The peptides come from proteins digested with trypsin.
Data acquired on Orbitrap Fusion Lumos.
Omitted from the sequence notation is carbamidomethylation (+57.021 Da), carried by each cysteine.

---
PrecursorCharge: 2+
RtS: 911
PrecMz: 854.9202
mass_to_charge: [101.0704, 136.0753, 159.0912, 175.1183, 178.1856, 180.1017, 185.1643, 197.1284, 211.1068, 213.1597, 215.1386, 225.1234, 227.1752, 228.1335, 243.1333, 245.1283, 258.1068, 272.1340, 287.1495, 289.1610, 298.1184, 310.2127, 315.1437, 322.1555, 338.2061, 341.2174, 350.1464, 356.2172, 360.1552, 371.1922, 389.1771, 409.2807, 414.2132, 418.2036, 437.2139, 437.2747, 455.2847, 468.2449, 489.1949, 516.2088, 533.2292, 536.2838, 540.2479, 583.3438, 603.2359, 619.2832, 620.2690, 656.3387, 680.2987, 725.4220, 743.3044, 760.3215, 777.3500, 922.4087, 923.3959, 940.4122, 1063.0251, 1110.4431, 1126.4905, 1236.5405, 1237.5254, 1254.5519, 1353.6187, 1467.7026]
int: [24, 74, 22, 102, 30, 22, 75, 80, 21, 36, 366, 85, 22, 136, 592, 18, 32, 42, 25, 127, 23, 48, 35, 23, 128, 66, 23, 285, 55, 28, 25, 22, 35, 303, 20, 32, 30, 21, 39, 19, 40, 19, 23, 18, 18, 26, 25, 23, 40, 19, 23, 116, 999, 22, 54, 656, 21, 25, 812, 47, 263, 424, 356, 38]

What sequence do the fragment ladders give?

Precursor m/z 854.9202, charge 2+, neutral mass 1707.826 Da.

y series, read from the C-terminus, starting from water plus a proton (19.018):
y1 175.1183: +156.1005 = R
y2 289.1610: +114.0427 = N
y3 418.2036: +129.0426 = E
y4 533.2292: +115.0256 = D
y5 680.2987: +147.0695 = F
y6 777.3500: +97.0513 = P
y7 940.4122: +163.0622 = Y
y8 1126.4905: +186.0783 = W
y9 1254.5519: +128.0614 = Q
y10 1353.6187: +99.0668 = V
The last y ion falls 355.21 short of MH+, which corresponds to residues not identified by this step

b series, N-terminal residue first, counted from a proton (1.007):
b2 243.1333: +242.1260 = a gap (could be E + L/I, or K + N, in either order)
b3 356.2172: +113.0839 = L/I
b4 455.2847: +99.0675 = V
b5 583.3438: +128.0591 = Q

Reading, N- to C-terminus: [242.1260]LVQWYPFDENR (unresolved stretches are given as masses). L stands for leucine or isoleucine, which have the same mass.

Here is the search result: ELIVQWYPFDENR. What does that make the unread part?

Gap 242.1260 -> EL (242.127)
Peptide mass: 1707.826 Da (calculated).

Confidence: confident
Peak identities: {"101.0704": "immonium Q", "136.0753": "immonium Y", "159.0912": "immonium W", "175.1183": "y1", "185.1643": "int. IV-CO", "213.1597": "int. IV", "215.1386": "a2", "225.1234": "b2-H2O", "227.1752": "int. LI", "228.1335": "int. VQ", "243.1333": "b2", "245.1283": "int. PF", "272.1340": "y2-NH3", "287.1495": "int. QW-CO", "289.1610": "y2", "315.1437": "int. QW", "322.1555": "int. WY-CO", "338.2061": "b3-H2O", "341.2174": "int. IVQ", "350.1464": "int. WY", "356.2172": "b3", "360.1552": "int. PFD", "389.1771": "y6^2", "414.2132": "int. VQW", "418.2036": "y3", "437.2747": "b4-H2O", "455.2847": "b4", "489.1949": "int. PFDE", "516.2088": "y4-NH3", "533.2292": "y4", "583.3438": "b5", "603.2359": "int. PFDEN", "680.2987": "y5", "760.3215": "y6-NH3", "777.3500": "y6", "922.4087": "y7-H2O", "940.4122": "y7", "1126.4905": "y8", "1236.5405": "y9-H2O", "1237.5254": "y9-NH3", "1254.5519": "y9", "1353.6187": "y10"}